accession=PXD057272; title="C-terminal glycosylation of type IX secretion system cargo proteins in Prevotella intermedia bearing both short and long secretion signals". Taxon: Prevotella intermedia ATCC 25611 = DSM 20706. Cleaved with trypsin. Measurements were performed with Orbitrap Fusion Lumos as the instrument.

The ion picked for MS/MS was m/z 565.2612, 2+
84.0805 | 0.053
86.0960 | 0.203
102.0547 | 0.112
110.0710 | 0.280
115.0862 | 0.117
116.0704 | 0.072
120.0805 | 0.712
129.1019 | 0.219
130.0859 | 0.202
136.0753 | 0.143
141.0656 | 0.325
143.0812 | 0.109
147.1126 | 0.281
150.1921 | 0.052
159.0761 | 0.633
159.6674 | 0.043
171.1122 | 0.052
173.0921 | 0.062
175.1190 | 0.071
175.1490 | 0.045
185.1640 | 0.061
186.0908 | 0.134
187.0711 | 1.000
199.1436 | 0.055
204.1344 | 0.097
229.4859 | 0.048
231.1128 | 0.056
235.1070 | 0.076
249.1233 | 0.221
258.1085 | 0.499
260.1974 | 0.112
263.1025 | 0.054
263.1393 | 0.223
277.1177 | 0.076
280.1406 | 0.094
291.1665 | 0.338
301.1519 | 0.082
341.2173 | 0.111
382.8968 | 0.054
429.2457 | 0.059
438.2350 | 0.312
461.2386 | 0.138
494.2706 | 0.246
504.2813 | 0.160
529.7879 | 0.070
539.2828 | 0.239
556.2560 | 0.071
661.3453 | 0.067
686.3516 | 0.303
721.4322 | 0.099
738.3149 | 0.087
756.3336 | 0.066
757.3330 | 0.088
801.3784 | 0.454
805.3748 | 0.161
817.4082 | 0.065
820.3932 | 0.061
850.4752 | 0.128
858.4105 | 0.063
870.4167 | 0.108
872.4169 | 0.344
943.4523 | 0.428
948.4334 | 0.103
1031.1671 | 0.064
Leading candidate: GEAADFTFSGK (very high)
Calculated mass: 1128.5088 Da | Precursor mass error: -0.8 ppm | Share of listed intensity explained: 62% | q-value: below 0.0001 | Protein's organism: Prevotella intermedia | Measured neutral mass: 1128.508 Da | Residues whose order the peaks leave open: G1-E2
Fragment matches:
ion	m/z
b(2)	187.0711
immonium F	120.0805
a(2)	159.0761
b(3)	258.1085
y(7)	801.3784
y(9)	943.4523
y(8)	872.4169
y(3)	291.1665
y(4)	438.2350
y(6)	686.3516
y(1)	147.1126
y(5)	539.2828
internal-FT	249.1233
y(1)-H2O	129.1019
y(1)-NH3	130.0859
internal-AA-CO	115.0862
immonium E	102.0547
internal-AA	143.0812
y(2)	204.1344
internal-FS	235.1070
prec-H2O++	556.2560
internal-FT-H2O	231.1128
internal-DF	263.1025
immonium K-NH3	84.0805